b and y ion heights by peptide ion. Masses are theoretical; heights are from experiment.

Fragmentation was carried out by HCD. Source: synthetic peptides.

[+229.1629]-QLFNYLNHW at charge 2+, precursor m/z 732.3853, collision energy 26
<peaks>
205.097, Intensität 2.0 [y1]
342.156, Intensität 46.0 [y2]
358.229, Intensität 8.0 [b1]
456.199, Intensität 20.0 [y3]
471.313, Intensität 7.0 [b2]
569.283, Intensität 4.0 [y4]
618.381, Intensität 8.0 [b3]
630.340, Intensität 84.0 [b8^2]
846.389, Intensität 2.0 [y6]
895.488, Intensität 35.0 [b5]
993.458, Intensität 3.0 [y7]
1008.572, Intensität 43.0 [b6]
1106.542, Intensität 6.0 [y8]
1122.615, Intensität 100.0 [b7]
1259.673, Intensität 3.0 [b8]
</peaks>

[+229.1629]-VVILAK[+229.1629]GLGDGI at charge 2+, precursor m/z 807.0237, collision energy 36
<peaks>
329.239, Intensität 45.0 [b1]
428.307, Intensität 37.0 [b2]
541.391, Intensität 28.0 [b3]
541.889, Intensität 22.0 [b6^2]
570.399, Intensität 14.0 [b7^2]
626.941, Intensität 19.0 [b8^2]
654.475, Intensität 19.0 [b4]
655.452, Intensität 11.0 [b9^2]
712.966, Intensität 100.0 [b10^2]
725.512, Intensität 12.0 [b5]
741.476, Intensität 9.0 [b11^2]
888.535, Intensität 11.0 [y7]
959.572, Intensität 15.0 [y8]
1072.656, Intensität 14.0 [y9]
1082.770, Intensität 1.0 [b6]
1185.740, Intensität 9.0 [y10]
1284.809, Intensität 12.0 [y11]
</peaks>

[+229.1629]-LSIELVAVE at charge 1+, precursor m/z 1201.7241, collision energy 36
<peaks>
343.254, Intensität 19.0 [b1]
430.286, Intensität 35.0 [b2]
543.370, Intensität 21.0 [b3]
672.413, Intensität 100.0 [b4]
785.497, Intensität 61.0 [b5]
884.565, Intensität 34.0 [b6]
955.603, Intensität 17.0 [b7]
</peaks>

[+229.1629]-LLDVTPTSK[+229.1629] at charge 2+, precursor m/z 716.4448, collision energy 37
<peaks>
343.254, Intensität 46.0 [b1]
376.276, Intensität 16.0 [y1]
456.338, Intensität 18.0 [b2]
463.308, Intensität 16.0 [y2]
564.355, Intensität 6.0 [y3]
571.365, Intensität 100.0 [b3]
661.408, Intensität 78.0 [y4]
670.434, Intensität 27.0 [b4]
762.456, Intensität 25.0 [y5]
771.481, Intensität 27.0 [b5]
861.524, Intensität 19.0 [y6]
969.582, Intensität 2.0 [b7]
976.551, Intensität 13.0 [y7]
1056.614, Intensität 1.0 [b8]
1089.635, Intensität 11.0 [y8]
</peaks>

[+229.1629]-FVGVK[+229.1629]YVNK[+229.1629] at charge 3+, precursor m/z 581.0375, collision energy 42
<peaks>
376.276, Intensität 100.0 [y1]
377.239, Intensität 78.0 [b1]
476.307, Intensität 35.0 [b2]
490.319, Intensität 49.0 [y2]
495.331, Intensität 34.0 [b5^2]
533.328, Intensität 38.0 [b3]
555.358, Intensität 14.0 [y5^2]
576.863, Intensität 20.0 [b6^2]
589.387, Intensität 39.0 [y3]
604.892, Intensität 11.0 [y6^2]
626.397, Intensität 10.0 [b7^2]
632.397, Intensität 38.0 [b4]
633.403, Intensität 48.0 [y7^2]
682.937, Intensität 30.0 [y8^2]
752.450, Intensität 56.0 [y4]
</peaks>